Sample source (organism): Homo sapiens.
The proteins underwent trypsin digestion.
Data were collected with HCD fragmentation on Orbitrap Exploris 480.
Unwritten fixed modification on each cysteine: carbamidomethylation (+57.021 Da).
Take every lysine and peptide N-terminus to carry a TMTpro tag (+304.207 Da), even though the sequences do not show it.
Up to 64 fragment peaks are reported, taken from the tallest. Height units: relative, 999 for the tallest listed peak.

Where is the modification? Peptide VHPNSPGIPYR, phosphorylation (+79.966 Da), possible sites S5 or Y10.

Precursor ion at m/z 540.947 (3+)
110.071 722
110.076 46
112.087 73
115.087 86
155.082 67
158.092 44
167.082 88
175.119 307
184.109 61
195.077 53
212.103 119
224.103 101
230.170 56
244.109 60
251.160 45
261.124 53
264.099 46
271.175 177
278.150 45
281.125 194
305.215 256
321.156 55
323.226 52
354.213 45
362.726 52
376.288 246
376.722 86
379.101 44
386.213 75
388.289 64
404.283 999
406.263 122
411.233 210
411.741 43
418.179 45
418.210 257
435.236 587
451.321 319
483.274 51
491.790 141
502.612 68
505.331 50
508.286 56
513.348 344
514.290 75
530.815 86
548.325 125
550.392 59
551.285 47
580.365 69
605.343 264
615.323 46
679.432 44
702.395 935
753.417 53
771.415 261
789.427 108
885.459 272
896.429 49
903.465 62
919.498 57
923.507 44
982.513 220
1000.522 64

The site is S5: VHPNS[+79.9663]PGIPYR. Judged by y3 at 435.236, y5 at 605.343 and y6 at 702.395, the fit is to S5 and not to Y10.

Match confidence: 0.99
Peaks accounted for: b1 = 404.283 | y6 = 702.395 | imm(H) = 110.071 | y3 = 435.236 | a2 = 513.348 | y1 = 175.119 | y8-H3PO4 = 885.459 | y5 = 605.343 | y7-H3PO4 = 771.415 | y3-NH3 = 418.210 | tag ion = 305.215 | a1 = 376.288 | y9-H3PO4 = 982.513 | b5-H3PO4++ = 411.233 | b2++ = 271.175 | y4 = 548.325 | int. PN = 212.103 | b4++ = 376.722 | y7-H3PO4++ = 386.213 | imm(R-NH3) = 112.087 | int. PG = 155.082 | int. PN-CO = 184.109 | precursor-H3PO4+++ = 508.286 | y2-NH3 = 321.156 | int. PY = 261.124 | y1-NH3 = 158.092 | int. PNS[+79.9663] = 379.101